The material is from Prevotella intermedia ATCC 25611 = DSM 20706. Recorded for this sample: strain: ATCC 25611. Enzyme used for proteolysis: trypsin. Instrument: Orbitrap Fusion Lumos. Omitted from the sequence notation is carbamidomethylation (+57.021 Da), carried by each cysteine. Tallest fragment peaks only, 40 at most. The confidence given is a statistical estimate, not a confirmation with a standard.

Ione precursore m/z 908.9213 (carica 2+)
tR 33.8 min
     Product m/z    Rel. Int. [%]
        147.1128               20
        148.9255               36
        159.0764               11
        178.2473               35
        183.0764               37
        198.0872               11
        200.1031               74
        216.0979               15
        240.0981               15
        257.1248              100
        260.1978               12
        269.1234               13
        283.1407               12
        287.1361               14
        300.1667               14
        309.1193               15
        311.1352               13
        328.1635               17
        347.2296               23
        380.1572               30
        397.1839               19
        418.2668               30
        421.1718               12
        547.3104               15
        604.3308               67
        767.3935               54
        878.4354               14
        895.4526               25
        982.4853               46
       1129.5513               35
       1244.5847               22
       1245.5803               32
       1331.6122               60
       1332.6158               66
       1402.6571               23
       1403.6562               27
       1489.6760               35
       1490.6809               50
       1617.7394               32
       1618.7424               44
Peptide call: AQGASASDFSQYGEASLK (99%)
Explained intensity: 87%; Backbone bonds with an ion: 16 of 17; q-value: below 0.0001; Order not shown by the fragments: A1-Q2
Interpreted peaks: y1 at 147.1128; int(AS) at 159.0764; b2-NH3 at 183.0764; int(SQ-H2O) at 198.0872; b2 at 200.1031; int(SQ) at 216.0979; b3-NH3 at 240.0981; b3 at 257.1248; y2 at 260.1978; int(GASA) at 287.1361; a4 at 300.1667; b4-NH3 at 311.1352; b4 at 328.1635; y3 at 347.2296; b5-H2O at 397.1839; y4 at 418.2668; int(ASDF) at 421.1718; y5 at 547.3104; y6 at 604.3308; y7 at 767.3935; y8 at 895.4526; y9 at 982.4853; y10 at 1129.5513; y11 at 1244.5847; y11 iso1 at 1245.5803; y12 at 1331.6122; y12 iso1 at 1332.6158; y13 at 1402.6571; y13 iso1 at 1403.6562; y14 at 1489.6760; y14 iso1 at 1490.6809; y16 at 1617.7394; y16 iso1 at 1618.7424